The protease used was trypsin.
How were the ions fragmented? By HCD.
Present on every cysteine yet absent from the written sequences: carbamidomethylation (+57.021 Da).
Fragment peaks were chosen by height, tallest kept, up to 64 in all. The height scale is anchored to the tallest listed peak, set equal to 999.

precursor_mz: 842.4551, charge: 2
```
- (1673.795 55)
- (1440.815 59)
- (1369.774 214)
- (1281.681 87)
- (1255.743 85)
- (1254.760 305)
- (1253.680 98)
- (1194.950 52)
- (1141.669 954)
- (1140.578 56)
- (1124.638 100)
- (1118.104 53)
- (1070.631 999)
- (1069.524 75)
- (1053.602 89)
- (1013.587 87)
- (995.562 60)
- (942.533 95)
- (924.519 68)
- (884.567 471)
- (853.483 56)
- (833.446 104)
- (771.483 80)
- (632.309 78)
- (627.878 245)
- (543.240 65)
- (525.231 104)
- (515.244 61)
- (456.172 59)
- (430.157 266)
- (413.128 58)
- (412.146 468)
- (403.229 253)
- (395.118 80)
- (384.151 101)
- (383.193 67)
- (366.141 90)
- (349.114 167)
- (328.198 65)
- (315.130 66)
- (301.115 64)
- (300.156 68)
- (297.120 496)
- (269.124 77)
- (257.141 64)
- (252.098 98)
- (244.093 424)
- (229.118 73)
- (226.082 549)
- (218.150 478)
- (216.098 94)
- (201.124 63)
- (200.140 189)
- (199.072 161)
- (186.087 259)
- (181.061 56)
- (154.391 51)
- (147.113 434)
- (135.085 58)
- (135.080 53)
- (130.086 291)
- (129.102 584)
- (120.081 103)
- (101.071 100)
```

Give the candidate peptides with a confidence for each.
ENADLAGELRVLGQAK (99%)

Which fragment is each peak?
y10 (1070.631), y11 (1141.669), y1-H2O (129.102), b2-H2O (226.082), b3-H2O (297.120), y2 (218.150), y8 (884.567), b4-H2O (412.146), y1 (147.113), b2 (244.093), y12 (1254.760), y1-NH3 (130.086), b4 (430.157), int NA (186.087), y4 (403.229), y12^2+ (627.878), y13 (1369.774), y2-H2O (200.140), p-H2O^2+ (833.446), b5-H2O (525.231), immonium Q (101.071), y11-NH3 (1124.638), a12 (1253.680), a2 (216.098), y10-NH3 (1053.602), b12 (1281.681), y7 (771.483), b10 (1069.524), int DL (229.118), int ADL (300.156), b3 (315.130), b5 (543.240), y3-H2O (328.198), int NAD (301.115), y2-NH3 (201.124), a5 (515.244), y14 (1440.815), b4-NH3 (413.128)